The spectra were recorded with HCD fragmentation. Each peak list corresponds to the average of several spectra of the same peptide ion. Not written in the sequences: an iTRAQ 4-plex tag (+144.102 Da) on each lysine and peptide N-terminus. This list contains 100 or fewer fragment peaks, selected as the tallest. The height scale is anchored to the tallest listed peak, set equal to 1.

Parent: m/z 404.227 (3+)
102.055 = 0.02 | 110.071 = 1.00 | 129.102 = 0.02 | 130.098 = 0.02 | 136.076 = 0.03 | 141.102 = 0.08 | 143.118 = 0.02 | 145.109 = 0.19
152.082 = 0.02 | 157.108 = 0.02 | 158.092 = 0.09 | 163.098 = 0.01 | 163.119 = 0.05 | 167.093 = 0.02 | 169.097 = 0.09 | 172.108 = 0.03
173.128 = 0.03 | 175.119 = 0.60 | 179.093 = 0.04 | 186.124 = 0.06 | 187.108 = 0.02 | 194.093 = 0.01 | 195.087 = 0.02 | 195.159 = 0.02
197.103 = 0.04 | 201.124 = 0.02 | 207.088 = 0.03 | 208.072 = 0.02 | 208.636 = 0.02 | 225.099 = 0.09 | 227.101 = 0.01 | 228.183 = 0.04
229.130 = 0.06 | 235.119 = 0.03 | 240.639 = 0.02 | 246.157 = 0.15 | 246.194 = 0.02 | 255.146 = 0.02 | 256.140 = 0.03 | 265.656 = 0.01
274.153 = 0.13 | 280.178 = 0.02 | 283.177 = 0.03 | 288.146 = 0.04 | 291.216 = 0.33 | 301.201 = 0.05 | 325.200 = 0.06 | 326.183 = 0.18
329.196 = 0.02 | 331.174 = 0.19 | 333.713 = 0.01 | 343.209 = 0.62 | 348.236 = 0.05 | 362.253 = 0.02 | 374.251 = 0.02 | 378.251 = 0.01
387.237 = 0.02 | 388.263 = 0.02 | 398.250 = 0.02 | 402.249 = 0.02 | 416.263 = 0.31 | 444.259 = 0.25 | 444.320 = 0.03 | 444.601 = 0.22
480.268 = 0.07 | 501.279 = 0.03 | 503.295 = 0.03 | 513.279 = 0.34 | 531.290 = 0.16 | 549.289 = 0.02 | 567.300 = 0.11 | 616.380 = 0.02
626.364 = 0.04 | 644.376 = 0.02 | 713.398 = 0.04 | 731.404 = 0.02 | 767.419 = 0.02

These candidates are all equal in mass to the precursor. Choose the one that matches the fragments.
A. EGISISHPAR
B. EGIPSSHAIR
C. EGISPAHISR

Option: A; peptide: EGISISHPAR. For the b and y ions, the match counts are 14 for A, 5 for B and 6 for C.

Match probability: 99%
Fragment matches:
mz,ion
110.071,imm H
343.209,y3
175.119,y1
513.279,b4-H2O
416.263,a3
444.259,b3
145.109,intact tag
331.174,b2
326.183,y3-NH3
531.290,b4
246.157,y2
274.153,b1
567.300,y5
158.092,y1-NH3
225.099,internal SH
169.097,internal PA
141.102,internal PA-CO
480.268,y4
229.130,y2-NH3
325.200,y3-H2O
197.103,internal SH-CO
626.364,b5-H2O
713.398,b6-H2O
503.295,a4
235.119,internal HP
173.128,internal IS-CO
207.088,internal SH-H2O
172.108,y3^2+
240.639,y4^2+
616.380,a5
549.289,y5-H2O
157.108,y1-H2O
767.419,y7
201.124,internal IS
644.376,b5
731.404,b6
102.055,imm E